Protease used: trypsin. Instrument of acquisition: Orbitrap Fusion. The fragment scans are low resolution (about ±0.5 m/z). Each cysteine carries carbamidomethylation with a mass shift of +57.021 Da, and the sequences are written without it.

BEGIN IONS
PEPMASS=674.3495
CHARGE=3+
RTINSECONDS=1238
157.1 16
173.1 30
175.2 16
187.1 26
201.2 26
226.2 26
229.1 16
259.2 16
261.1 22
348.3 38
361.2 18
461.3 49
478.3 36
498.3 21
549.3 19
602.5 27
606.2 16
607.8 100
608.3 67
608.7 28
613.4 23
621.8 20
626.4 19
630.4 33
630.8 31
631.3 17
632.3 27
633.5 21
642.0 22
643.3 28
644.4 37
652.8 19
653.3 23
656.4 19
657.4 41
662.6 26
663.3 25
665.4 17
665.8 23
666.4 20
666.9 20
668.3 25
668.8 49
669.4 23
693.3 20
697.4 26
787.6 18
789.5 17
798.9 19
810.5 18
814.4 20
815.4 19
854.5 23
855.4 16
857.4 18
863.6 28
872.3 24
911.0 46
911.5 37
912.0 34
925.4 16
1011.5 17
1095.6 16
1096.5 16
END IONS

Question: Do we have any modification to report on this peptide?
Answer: No modification to report.

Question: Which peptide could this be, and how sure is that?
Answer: VTPKEEEIGLDLAQHGER - confident

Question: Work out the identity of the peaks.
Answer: y1-H2O+ at 157.1 | a2+ at 173.1 | y1+ at 175.2 | b2+ at 201.2 | y3+ at 361.2 | y4+ at 498.3 | b11++ at 606.2 | y16+++ at 607.8 | y5+ at 626.4 | a6+ at 656.4 | b6-H2O+ at 666.4 | y6+ at 697.4 | y14++ at 798.9 | y7+ at 810.5 | y16++ at 911.0 | y8+ at 925.4 | y10+ at 1095.6 | b10+ at 1096.5

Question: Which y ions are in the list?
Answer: y1, y3, y4, y5, y6, y7, y8, y10, y14 and y16.

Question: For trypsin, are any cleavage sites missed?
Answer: Missed cleavage count: 1; located after K4.